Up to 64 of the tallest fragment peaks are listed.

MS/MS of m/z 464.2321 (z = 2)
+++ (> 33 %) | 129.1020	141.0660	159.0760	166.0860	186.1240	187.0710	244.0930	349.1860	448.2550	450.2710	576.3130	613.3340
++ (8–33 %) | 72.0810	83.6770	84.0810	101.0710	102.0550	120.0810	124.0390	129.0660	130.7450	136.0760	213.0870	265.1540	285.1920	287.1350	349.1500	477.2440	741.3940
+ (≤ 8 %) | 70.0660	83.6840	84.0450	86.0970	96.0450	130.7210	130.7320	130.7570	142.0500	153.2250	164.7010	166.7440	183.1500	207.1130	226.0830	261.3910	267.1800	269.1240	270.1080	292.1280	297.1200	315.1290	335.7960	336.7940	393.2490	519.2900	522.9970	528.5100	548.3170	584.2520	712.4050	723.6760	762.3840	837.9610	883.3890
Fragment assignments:
m/z 166.0860: y1 +F
m/z 265.1540: y2 +V
m/z 393.2490: y3 +K
m/z 450.2710: y4 +G
m/z 613.3340: y5 +Y
m/z 741.3940: y7 +GA
m/z 187.0710: b2 +GE
m/z 244.0930: b3 +G
m/z 315.1290: b4 +A
m/z 762.3840: b8
m/z 226.0830: b3-H2O
m/z 297.1200: b4-H2O
m/z 159.0760: a2
m/z 287.1350: a4
m/z 101.0710: int GA-CO
m/z 129.0660: int GA
m/z 186.1240: int GK
m/z 285.1920: int GKV
m/z 292.1280: int GAY
m/z 349.1500: int GAYG
m/z 349.1860: int YGK
m/z 448.2550: int YGKV
m/z 72.0810: imm(V)
m/z 84.0450: imm(E-H2O)
m/z 84.0810: imm(K-NH3)
m/z 102.0550: imm(E)
m/z 120.0810: imm(F)
m/z 136.0760: imm(Y)
Top candidate: GEGAYGKVF
P(correct): 99%
Modified residues: none
Chemical formula: C43H62N10O13
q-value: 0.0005
From protein: Cyclin-dependent kinase 6 (CDK6, Q00534)
Protein's organism: Homo sapiens

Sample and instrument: Taxon: Homo sapiens. The sample: material: leukemic blasts; clinical group: acute myeloid leukemia; extract: MHC class I peptides. Note that the peptides were measured with no protease digestion. The data come from Q Exactive HF.